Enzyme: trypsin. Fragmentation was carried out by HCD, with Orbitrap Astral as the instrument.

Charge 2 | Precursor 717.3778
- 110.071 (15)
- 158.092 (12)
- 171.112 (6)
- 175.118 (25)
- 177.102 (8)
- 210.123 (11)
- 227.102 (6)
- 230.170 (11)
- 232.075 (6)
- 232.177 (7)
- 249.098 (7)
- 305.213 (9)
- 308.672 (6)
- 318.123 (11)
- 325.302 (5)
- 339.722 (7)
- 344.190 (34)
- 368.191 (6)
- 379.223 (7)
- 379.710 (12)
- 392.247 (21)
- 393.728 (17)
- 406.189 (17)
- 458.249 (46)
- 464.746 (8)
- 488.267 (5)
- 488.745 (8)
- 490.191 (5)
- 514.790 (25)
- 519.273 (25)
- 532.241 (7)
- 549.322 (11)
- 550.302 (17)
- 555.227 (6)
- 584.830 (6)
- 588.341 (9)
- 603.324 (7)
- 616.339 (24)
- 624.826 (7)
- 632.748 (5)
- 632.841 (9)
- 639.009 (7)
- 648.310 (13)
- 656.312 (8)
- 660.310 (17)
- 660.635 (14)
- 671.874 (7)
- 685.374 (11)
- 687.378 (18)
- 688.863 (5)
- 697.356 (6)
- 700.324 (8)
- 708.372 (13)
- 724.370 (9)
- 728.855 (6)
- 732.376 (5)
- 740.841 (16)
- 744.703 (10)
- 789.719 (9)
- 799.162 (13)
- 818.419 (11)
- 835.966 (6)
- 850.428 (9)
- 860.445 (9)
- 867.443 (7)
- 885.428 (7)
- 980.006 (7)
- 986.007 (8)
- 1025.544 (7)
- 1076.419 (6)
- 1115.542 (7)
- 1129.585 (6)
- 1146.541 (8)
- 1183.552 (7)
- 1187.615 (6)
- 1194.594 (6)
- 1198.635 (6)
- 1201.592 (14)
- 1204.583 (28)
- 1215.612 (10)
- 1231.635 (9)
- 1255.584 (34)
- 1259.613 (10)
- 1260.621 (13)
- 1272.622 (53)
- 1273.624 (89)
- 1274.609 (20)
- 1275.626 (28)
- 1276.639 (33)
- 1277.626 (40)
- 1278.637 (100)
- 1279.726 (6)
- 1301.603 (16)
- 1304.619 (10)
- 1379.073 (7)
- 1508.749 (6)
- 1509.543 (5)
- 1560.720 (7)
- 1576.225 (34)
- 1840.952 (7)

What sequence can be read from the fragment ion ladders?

Neutral mass 1432.741 Da (precursor m/z 717.3778, 2+).

y series | from C-terminus | start H2O + H+ (19.018):
y1 175.118: +156.100 = R
y3 406.189: +231.071 = a gap (could be A + C(+57.02), in either order)
y4 519.273: +113.084 = L/I
y5 648.310: +129.037 = E
y7 818.419: +170.109 = a gap (could be A + V, or G + L/I, in either order)
The gap from the last y ion to the whole peptide (MH+) is 615.33, which corresponds to an open gap

b ladder as read from the N-terminus, with a proton (1.007) as the base:
b1 392.247: +391.240 = S with the terminal +304.21
b3 616.339: +224.092 = a gap (could be H + S, in either order)
b4 687.378: +71.039 = A

Given the precursor mass, the b ion at 687.378 and the y ion at 648.310 break bonds that are 99.07 apart: V

Reading, N- to C-terminus: [+304.2071]-S{224.092}AVEL{231.071}R (unresolved stretches are given as masses). Each L may be isoleucine.

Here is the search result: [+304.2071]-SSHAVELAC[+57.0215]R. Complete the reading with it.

224.092: SH, 224.091 by calculation
231.071: AC[+57.0215], 231.068 by calculation
Whole peptide: calculated 1432.742 Da, measured 1432.741.

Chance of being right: 0.99
Peak labels: 110.071 = immonium H; 158.092 = y1-NH3; 175.118 = y1; 305.213 = tag ion; 318.123 = y2-NH3; 392.247 = b1; 393.728 = b5(2+); 406.189 = y3; 458.249 = b6(2+); 514.790 = b7(2+); 519.273 = y4; 550.302 = b8(2+); 588.341 = a3; 616.339 = b3; 648.310 = y5; 687.378 = b4; 708.372 = precursor-H2O(2+); 818.419 = y7